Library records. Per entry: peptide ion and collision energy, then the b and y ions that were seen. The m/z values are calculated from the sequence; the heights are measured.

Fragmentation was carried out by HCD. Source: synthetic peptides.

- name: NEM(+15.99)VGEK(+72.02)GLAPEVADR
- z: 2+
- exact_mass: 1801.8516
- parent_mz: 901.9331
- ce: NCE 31
# mass/charge | norm. int. | label
175.119 | 0.487 | y1
244.093 | 0.324 | b2
290.146 | 0.097 | y2
361.183 | 0.299 | y3
391.128 | 0.810 | b3
460.251 | 0.224 | y4
490.197 | 0.248 | b4
547.218 | 0.082 | b5
564.306 | 0.019 | y10^2+
589.294 | 0.026 | y5
657.338 | 0.035 | y12^2+
676.261 | 0.045 | b6
686.347 | 1.000 | y6
757.384 | 0.601 | y7
876.377 | 0.051 | b7
927.489 | 0.759 | y9
933.398 | 0.032 | b8
1046.482 | 0.016 | b9
1117.519 | 0.022 | b10
1127.605 | 0.375 | y10
1256.648 | 0.057 | y11
1313.670 | 0.612 | y12
1412.738 | 0.199 | y13
1559.773 | 0.009 | y14

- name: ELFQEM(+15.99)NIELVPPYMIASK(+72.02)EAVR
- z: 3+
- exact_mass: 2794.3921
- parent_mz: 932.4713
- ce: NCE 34
# mass/charge | norm. int. | label
175.119 | 0.588 | y1
243.134 | 0.135 | b2
717.376 | 1.000 | y12^2+
761.415 | 0.224 | y6
832.452 | 0.366 | y7
908.382 | 0.113 | b7
945.536 | 0.335 | y8
1021.466 | 0.303 | b8
1076.577 | 0.181 | y9
1150.509 | 0.145 | b9
1239.640 | 0.179 | y10
1336.693 | 0.295 | y11
1433.746 | 0.757 | y12

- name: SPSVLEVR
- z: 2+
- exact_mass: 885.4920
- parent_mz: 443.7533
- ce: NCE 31
# mass/charge | norm. int. | label
175.119 | 0.858 | y1
185.092 | 0.590 | b2
258.661 | 0.024 | y4^2+
272.124 | 0.113 | b3
274.187 | 0.401 | y2
308.195 | 0.011 | y5^2+
400.237 | 0.442 | y7^2+
403.230 | 0.350 | y3
484.277 | 0.025 | b5
516.314 | 0.801 | y4
613.319 | 0.014 | b6
615.382 | 0.355 | y5
702.414 | 1.000 | y6
712.388 | 0.036 | b7
799.467 | 0.048 | y7

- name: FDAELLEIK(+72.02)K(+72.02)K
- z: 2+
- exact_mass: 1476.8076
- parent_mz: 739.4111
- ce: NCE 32
# mass/charge | norm. int. | label
147.113 | 0.466 | y1
263.103 | 1.000 | b2
334.140 | 0.529 | b3
347.229 | 0.673 | y2
463.182 | 0.277 | b4
508.324 | 0.060 | y7^2+
547.345 | 0.588 | y3
576.266 | 0.174 | b5
660.429 | 0.280 | y4
666.358 | 0.128 | b10^2+
689.350 | 0.308 | b6
789.472 | 0.667 | y5
818.393 | 0.052 | b7
902.556 | 0.956 | y6
931.477 | 0.020 | b8
1015.640 | 0.569 | y7
1144.682 | 0.160 | y8
1215.719 | 0.240 | y9
1330.746 | 0.036 | y10

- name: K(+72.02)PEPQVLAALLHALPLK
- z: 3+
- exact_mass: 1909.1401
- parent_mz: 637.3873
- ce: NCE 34
# mass/charge | norm. int. | label
147.113 | 0.483 | y1
149.592 | 1.000 | b2^2+
260.197 | 0.183 | y2
298.176 | 0.327 | b2
326.669 | 0.144 | b5^2+
339.719 | 0.162 | y6^2+
357.250 | 0.669 | y3
376.203 | 0.119 | b6^2+
396.261 | 0.078 | y7^2+
427.219 | 0.664 | b3
432.745 | 0.165 | b7^2+
468.263 | 0.228 | b8^2+
470.334 | 0.182 | y4
523.840 | 0.102 | y10^2+
541.371 | 0.186 | y5
652.330 | 0.249 | b5
678.430 | 0.372 | y6
720.914 | 0.220 | b13^2+
742.472 | 0.234 | y14^2+
751.398 | 0.532 | b6
777.456 | 0.091 | b14^2+
791.514 | 0.193 | y7
864.483 | 0.116 | b7
904.598 | 0.131 | y8
935.520 | 0.106 | b8
975.635 | 0.225 | y9
1006.557 | 0.204 | b9
1046.672 | 0.314 | y10
1119.641 | 0.099 | b10
1159.756 | 0.226 | y11
1258.825 | 0.107 | y12

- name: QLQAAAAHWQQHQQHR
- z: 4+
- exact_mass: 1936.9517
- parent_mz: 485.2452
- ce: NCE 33
# mass/charge | norm. int. | label
175.119 | 0.956 | y1
353.181 | 0.488 | y5^2+
428.875 | 0.300 | y9^3+
440.236 | 0.343 | y3
476.233 | 0.340 | y11^3+
481.239 | 0.302 | y7^2+
499.912 | 0.277 | y12^3+
523.591 | 0.376 | y13^3+
568.295 | 0.482 | y4
574.279 | 1.000 | y8^2+
642.808 | 0.374 | y9^2+
705.354 | 0.448 | y5
833.413 | 0.302 | y6

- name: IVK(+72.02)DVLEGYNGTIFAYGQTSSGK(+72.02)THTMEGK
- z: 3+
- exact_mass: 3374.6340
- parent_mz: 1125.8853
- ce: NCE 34
# mass/charge | norm. int. | label
147.113 | 0.198 | y1
204.134 | 0.210 | y2
213.160 | 0.323 | b2
333.177 | 0.165 | y3
413.276 | 0.765 | b3
464.217 | 0.165 | y4
528.303 | 1.000 | b4
565.265 | 0.389 | y5
627.371 | 0.323 | b5
702.324 | 0.498 | y6
803.372 | 0.466 | y7
951.439 | 0.159 | y17^2+
1003.488 | 0.205 | y8
1060.509 | 0.313 | y9
1147.541 | 0.252 | y10
1234.573 | 0.460 | y11
1318.600 | 0.192 | y24^2+
1335.621 | 0.398 | y12
1520.701 | 0.717 | y14
1683.764 | 0.473 | y15
1754.801 | 0.371 | y16
1901.870 | 0.428 | y17

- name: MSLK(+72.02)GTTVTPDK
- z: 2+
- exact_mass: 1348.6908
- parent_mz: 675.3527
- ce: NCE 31
# mass/charge | norm. int. | label
147.113 | 0.258 | y1
219.080 | 0.286 | b2
262.140 | 0.109 | y2
359.193 | 0.811 | y3
396.202 | 0.017 | b7^2+
460.240 | 0.316 | y4
509.774 | 0.078 | y9^2+
532.280 | 0.073 | b4
544.786 | 0.017 | b10^2+
559.309 | 0.147 | y5
566.316 | 0.043 | y10^2+
589.301 | 0.024 | b5
609.832 | 0.011 | y11^2+
660.356 | 0.359 | y6
690.349 | 0.022 | b6
761.404 | 0.149 | y7
791.397 | 0.003 | b7
818.425 | 1.000 | y8
890.465 | 0.009 | b8
1018.542 | 0.370 | y9
1131.626 | 0.108 | y10
1218.658 | 0.127 | y11